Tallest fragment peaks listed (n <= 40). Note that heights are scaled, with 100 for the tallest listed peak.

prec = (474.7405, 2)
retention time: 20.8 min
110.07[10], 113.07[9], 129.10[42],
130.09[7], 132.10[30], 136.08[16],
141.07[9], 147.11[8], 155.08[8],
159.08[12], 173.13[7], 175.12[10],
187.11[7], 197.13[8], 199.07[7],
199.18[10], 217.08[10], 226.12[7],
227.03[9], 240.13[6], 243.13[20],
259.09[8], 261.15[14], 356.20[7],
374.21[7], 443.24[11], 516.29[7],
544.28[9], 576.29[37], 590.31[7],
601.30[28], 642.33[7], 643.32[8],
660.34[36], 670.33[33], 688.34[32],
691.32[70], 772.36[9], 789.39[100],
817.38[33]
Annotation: 132.10 y1+; 243.13 y2-H2O+; 356.20 b3+; 443.24 b4+; 516.29 a5+; 544.28 b5+; 601.30 b6+; 660.34 a7+; 670.33 b7-H2O+; 688.34 b7+; 789.39 a8+; 817.38 b8+
First choice: RQASTGSEL (0.99)
Elemental formula: C37H65N13O16
Theoretical neutral mass: 947.4672 Da
Intensity explained: 49%
Cleavages seen: 6 of 8
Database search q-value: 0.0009
Protein match: SAM and SH3 domain-containing protein 3 (SASH3, O75995)
Protein's organism: Homo sapiens

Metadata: The sample analysed here came from Homo sapiens. The sample: material: lung tumor tissue; clinical group: non-small cell lung carcinoma; extract: MHC class I immunoprecipitation (W6/32), eluted peptides. No protease was added before measurement. Which instrument? orbitrap.